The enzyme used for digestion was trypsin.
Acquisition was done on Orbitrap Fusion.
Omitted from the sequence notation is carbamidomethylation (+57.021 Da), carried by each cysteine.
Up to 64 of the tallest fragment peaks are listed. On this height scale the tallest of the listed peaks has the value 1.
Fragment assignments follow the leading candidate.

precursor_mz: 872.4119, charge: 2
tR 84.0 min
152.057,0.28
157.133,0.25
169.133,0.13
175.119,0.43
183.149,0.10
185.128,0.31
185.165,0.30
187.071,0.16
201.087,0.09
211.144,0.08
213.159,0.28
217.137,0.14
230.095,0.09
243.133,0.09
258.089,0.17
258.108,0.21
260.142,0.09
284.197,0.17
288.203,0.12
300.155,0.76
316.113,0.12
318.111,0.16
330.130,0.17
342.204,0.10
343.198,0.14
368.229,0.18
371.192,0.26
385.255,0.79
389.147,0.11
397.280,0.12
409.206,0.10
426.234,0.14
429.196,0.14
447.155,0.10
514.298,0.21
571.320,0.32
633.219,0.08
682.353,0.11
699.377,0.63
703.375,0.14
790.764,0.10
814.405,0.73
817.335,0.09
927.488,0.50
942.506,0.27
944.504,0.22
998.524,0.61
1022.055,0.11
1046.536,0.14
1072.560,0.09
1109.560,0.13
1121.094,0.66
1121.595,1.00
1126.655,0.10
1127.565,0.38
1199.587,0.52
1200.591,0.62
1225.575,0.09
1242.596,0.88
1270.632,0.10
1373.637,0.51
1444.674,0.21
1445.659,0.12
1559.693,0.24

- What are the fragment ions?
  {"y1 +R": 175.119, "y2 +I": 288.203, "y3 +P": 385.255, "y4 +E": 514.298, "y5 +G": 571.320, "y6 +Q": 699.377, "y7 +D": 814.405, "y8 +I": 927.488, "y9 +A": 998.524, "y10 +E": 1127.565, "y11 +D": 1242.596, "y12 +M": 1373.637, "y13 +A": 1444.674, "y14 +D": 1559.693, "b2 +IA": 185.128, "b3 +D": 300.155, "b4 +A": 371.192, "b8": 817.335, "y3-17": 368.229, "y6-17": 682.353, "y10-18": 1109.560, "y11-17": 1225.575, "a2": 157.133, "a4": 343.198, "int. PI-28": 183.149, "int. AD": 187.071, "int. EA": 201.087, "int. PI": 211.144, "int. ADA": 258.108, "int. DEA": 316.113, "int. DAM": 318.111, "int. ADAM": 389.147, "int. DEAI": 429.196, "int. AMDE": 447.155}

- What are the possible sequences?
  #1 IADAMDEAIDQGEPIR [high, 99%]